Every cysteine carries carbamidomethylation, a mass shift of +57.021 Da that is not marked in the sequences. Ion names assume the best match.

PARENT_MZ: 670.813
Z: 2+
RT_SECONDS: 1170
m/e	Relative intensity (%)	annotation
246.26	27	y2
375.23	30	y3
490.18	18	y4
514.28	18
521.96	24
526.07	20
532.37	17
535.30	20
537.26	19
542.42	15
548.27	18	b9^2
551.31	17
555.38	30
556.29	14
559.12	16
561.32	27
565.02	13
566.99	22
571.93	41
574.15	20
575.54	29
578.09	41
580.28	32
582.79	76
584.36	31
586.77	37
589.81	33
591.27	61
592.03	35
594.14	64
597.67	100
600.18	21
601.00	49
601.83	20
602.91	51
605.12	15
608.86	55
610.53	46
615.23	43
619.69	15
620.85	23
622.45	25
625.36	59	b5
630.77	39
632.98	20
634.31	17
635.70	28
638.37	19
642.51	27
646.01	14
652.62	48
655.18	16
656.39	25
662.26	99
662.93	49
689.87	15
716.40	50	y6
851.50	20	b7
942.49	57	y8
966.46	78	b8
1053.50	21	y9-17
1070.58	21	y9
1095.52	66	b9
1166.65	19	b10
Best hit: NRQPEPEDEAR, 0.99
PTMs: none
Monoisotopic mass: 1339.6117 Da
Explained intensity: 23%
Backbone bonds with an ion: 7 of 10
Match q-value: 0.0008
Measured neutral mass: 1339.611 Da

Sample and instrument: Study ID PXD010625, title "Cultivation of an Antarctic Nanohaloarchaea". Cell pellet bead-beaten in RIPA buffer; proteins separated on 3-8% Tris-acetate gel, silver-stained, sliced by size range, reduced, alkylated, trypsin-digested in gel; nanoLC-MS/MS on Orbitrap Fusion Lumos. Recorded for this sample: run type: fraction series; organism: Candidatus Nanohaloarchaeum antarcticus with Halorubrum lacusprofundi (enrichment co-culture); material: cells (whole cell protein extract); extract: SDS-PAGE gel slice, in-gel trypsin digest; fraction: gel slice 175-315 kDa. Proteins were cut into peptides with trypsin. Measured on Orbitrap Fusion Lumos. MS2 resolution: low (0.5 m/z tolerance).